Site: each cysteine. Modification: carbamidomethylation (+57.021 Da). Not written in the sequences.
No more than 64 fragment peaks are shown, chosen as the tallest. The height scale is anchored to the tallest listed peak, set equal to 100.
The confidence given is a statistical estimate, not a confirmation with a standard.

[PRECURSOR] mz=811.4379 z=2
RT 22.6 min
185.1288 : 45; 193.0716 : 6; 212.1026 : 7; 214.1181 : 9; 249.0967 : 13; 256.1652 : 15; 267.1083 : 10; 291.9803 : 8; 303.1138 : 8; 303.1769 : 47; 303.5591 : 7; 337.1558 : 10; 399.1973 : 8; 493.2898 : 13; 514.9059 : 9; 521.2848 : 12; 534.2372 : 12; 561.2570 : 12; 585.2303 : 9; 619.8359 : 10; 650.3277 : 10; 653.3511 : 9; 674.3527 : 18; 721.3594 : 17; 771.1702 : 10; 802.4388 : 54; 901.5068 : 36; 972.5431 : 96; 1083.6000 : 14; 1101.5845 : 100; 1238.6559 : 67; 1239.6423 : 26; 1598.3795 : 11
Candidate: ALAQHEAVKLEEQR - 99%
Modifications: none | Chemical formula: C69H116N22O23 | Error: +1.8 ppm | Share of listed intensity explained: 80% | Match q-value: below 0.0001 | Source protein: Uncharacterized protein (LMXM_09_0870, E9AMT8) | Position in protein: 119-132 | Measured neutral mass: 1620.861 Da | Residues whose order the peaks leave open: A1-L2, Q13-R14
Peak labels:
185.1288 : 45 <b2>; 193.0716 : 6 <n/a>; 212.1026 : 7 <n/a>; 214.1181 : 9 <n/a>; 249.0967 : 13 <int. HE-H2O>; 256.1652 : 15 <b3>; 267.1083 : 10 <int. HE>; 291.9803 : 8 <n/a>; 303.1138 : 8 <n/a>; 303.1769 : 47 <y2>; 303.5591 : 7 <n/a>; 337.1558 : 10 <n/a>; 399.1973 : 8 <n/a>; 493.2898 : 13 <a5>; 514.9059 : 9 <n/a>; 521.2848 : 12 <b5>; 534.2372 : 12 <n/a>; 561.2570 : 12 <y4>; 585.2303 : 9 <n/a>; 619.8359 : 10 <y10²⁺>; 650.3277 : 10 <b6>; 653.3511 : 9 <n/a>; 674.3527 : 18 <y5>; 721.3594 : 17 <b7>; 771.1702 : 10 <n/a>; 802.4388 : 54 <y6>; 901.5068 : 36 <y7>; 972.5431 : 96 <y8>; 1083.6000 : 14 <y9-H2O>; 1101.5845 : 100 <y9>; 1238.6559 : 67 <y10>; 1239.6423 : 26 <n/a>; 1598.3795 : 11 <n/a>

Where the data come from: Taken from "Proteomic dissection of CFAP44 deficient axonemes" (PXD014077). The sample was prepared from Leishmania mexicana MHOM/GT/2001/U1103. Promastigotes extracted with 1% octylglucoside, then 1M NaCl; flagellar skeletons purified by sucrose gradient centrifugation; FASP tryptic digestion; LC-MS/MS on Q Exactive; label-free quantitation (SINQ). Sample details: strain: MHOM/GT/2001/U1103 Cas9 T7; material: flagellar skeletons (axonemes) of promastigotes; genotype: parental (Cas9 T7); extract: detergent- and salt-insoluble flagellar skeleton fraction. The peptides result from digestion with trypsin. These are HCD spectra acquired on Q Exactive.